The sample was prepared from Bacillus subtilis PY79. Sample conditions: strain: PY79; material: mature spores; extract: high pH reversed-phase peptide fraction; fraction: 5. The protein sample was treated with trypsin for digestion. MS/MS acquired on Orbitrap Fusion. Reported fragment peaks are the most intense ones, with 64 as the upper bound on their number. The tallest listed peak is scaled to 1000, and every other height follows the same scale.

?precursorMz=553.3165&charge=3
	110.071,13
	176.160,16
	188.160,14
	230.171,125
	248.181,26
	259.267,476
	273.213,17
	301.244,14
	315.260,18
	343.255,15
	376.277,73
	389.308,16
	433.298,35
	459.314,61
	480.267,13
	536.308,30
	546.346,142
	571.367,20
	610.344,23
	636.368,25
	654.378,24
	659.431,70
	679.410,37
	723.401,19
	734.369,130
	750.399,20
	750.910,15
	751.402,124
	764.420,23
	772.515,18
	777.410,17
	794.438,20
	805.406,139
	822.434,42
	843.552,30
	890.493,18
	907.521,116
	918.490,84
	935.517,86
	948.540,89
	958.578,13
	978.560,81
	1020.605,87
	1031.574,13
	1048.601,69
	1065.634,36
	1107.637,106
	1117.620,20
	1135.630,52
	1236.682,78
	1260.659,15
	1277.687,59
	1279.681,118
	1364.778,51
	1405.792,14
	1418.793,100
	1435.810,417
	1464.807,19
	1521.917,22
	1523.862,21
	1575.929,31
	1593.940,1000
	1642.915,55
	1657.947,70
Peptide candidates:
1. (+229.16)-SYRDALLSM(+15.99)K(+229.16)	0.99
PTMs: a TMT 6/10/11-plex tag on the N-terminus, oxidation on M9 and a TMT 6/10/11-plex tag on K10 | Precursor mass error: +0.1 ppm | Cleavages seen: 8 of 9 | From protein: Uncharacterized protein YhcC (yhcC, P54587) | Organism: Bacillus subtilis | Observed mass: 1656.928 Da
Ions assigned:
	110.071,13 ?
	176.160,16 ?
	188.160,14 ?
	230.171,125 whole tag
	248.181,26 ?
	259.267,476 ?
	273.213,17 ?
	301.244,14 ?
	315.260,18 ?
	343.255,15 ?
	376.277,73 y1
	389.308,16 ?
	433.298,35 ?
	459.314,61 y2-64
	480.267,13 b2
	536.308,30 ?
	546.346,142 y3-64
	571.367,20 ?
	610.344,23 y3
	636.368,25 b3
	654.378,24 ?
	659.431,70 y4-64
	679.410,37 ?
	723.401,19 a4
	734.369,130 b4-17
	750.399,20 ?
	750.910,15 ?
	751.402,124 b4
	764.420,23 ?
	772.515,18 y5-64
	777.410,17 ?
	794.438,20 a5
	805.406,139 b5-17
	822.434,42 b5
	843.552,30 y6-64
	890.493,18 ?
	907.521,116 a6
	918.490,84 b6-17
	935.517,86 b6
	948.540,89 ?
	958.578,13 y7-64
	978.560,81 ?
	1020.605,87 a7
	1031.574,13 b7-17
	1048.601,69 b7
	1065.634,36 ?
	1107.637,106 a8
	1117.620,20 b8-18
	1135.630,52 b8
	1236.682,78 ?
	1260.659,15 ?
	1277.687,59 ?
	1279.681,118 ?
	1364.778,51 ?
	1405.792,14 ?
	1418.793,100 ?
	1435.810,417 ?
	1464.807,19 ?
	1521.917,22 ?
	1523.862,21 ?
	1575.929,31 ?
	1593.940,1000 ?
	1642.915,55 ?
	1657.947,70 parent